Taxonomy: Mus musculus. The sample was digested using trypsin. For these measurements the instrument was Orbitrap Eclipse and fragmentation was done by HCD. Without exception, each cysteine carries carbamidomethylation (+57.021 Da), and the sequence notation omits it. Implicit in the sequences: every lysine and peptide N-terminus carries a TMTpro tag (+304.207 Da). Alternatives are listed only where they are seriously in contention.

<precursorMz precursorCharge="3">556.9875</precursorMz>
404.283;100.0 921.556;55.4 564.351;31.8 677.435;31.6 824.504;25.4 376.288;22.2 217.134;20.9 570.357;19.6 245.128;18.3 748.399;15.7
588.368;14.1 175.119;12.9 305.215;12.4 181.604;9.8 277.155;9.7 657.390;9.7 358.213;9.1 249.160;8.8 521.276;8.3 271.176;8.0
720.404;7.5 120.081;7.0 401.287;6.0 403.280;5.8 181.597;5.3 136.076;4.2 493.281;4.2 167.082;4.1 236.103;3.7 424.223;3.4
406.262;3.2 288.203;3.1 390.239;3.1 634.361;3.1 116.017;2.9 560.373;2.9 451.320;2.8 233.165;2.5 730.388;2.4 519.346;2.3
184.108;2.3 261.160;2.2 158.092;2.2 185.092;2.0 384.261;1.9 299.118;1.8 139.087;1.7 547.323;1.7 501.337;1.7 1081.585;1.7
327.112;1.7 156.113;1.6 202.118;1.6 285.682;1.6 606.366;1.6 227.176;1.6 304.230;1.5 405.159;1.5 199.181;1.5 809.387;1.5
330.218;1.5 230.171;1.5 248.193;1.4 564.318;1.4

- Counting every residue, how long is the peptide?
  Its length is 11 residues.

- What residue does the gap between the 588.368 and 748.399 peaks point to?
  Delta = 160.031; match: cysteine (C) with carbamidomethylation (residue mass 160.031).

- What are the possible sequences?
  - VPSCPFIYIIR, 0.99

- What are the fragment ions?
  y1 175.119 | y2 288.203 | y3 401.287 | y4 564.351 | y5 677.435 | y6 824.504 | y7 921.556 | y8 1081.585 | b1 404.283 | b2 501.337 | b3 588.368 | b4 748.399 | y1-NH3 158.092 | y2-NH3 271.176 | y3-NH3 384.261 | y4-NH3 547.323 | b3-H2O 570.357 | b4-H2O 730.388 | a1 376.288 | a3 560.373 | a4 720.404 | int. PS-H2O 167.082 | int. PS 185.092 | int. II-CO 199.181 | int. PF-CO 217.134 | int. II 227.176 | int. FI-CO 233.165 | int. PF 245.128 | int. IY-CO 249.160 | int. FI 261.160 | int. IY 277.155 | int. PFI 358.213 | int. IYI 390.239 | int. CPF 405.159 | int. FIY 424.223 | int. PFIY 521.276 | int. PFIYI 634.361 | imm. F 120.081 | imm. Y 136.076 | tag ion 305.215

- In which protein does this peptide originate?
  Nuclear pore complex protein Nup85 (Nup85, Q8R480), residues 48 to 58.

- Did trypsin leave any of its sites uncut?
  No missed sites.

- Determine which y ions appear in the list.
  y1, y2, y3, y4, y5, y6, y7 and y8.

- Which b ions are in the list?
  b1, b2, b3 and b4.